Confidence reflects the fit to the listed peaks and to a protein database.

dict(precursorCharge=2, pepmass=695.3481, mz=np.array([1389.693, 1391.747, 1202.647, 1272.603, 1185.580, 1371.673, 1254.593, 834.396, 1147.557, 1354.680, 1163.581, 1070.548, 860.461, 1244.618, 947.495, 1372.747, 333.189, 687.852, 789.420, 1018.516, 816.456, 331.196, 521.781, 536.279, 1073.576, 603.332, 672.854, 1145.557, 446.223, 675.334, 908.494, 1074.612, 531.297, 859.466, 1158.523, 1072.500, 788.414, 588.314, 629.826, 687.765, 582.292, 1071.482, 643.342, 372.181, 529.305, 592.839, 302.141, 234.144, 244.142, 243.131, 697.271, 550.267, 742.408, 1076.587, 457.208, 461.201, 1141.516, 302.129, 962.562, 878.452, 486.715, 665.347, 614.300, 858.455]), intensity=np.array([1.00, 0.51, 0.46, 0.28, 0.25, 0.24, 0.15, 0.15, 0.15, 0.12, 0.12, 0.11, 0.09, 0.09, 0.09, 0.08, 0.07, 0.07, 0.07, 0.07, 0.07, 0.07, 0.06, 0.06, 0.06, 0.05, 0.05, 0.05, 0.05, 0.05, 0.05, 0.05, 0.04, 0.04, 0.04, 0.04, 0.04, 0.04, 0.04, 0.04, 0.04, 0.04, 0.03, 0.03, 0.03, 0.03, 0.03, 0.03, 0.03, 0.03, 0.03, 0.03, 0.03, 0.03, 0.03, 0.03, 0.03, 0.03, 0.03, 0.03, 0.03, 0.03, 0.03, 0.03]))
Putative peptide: LEEALHK[hydroxyisobutyryl]YDSV
Match confidence: probable, 90%
Competing matches: none
PTMs: hydroxyisobutyrylation on K7
Molecular formula: C62H96N14O22
Precursor error: -0.5 ppm
Share of listed intensity explained: 42%
Backbone bonds with an ion: 7 of 10
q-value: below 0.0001
Source protein: Sorting nexin-18 (Snx18, Q91ZR2)
Location: 604-614
Measured neutral mass: 1388.682 Da
Labelled peaks: b2 243.131, y3-H2O 302.129, b3 372.181, b6-H2O 675.334, y6 834.396, y7 947.495, y8 1018.516, b8 1070.548, y9 1147.557, b9 1185.580, a10 1244.618, b10-H2O 1254.593, b10 1272.603, precursor 1389.693

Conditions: The sample was prepared from Mus musculus. Experimental condition: material: kidney. Protease for the digest: trypsin. Which instrument? timsTOF Pro. The software merged each recognised isotope cluster into one peak at charge 1.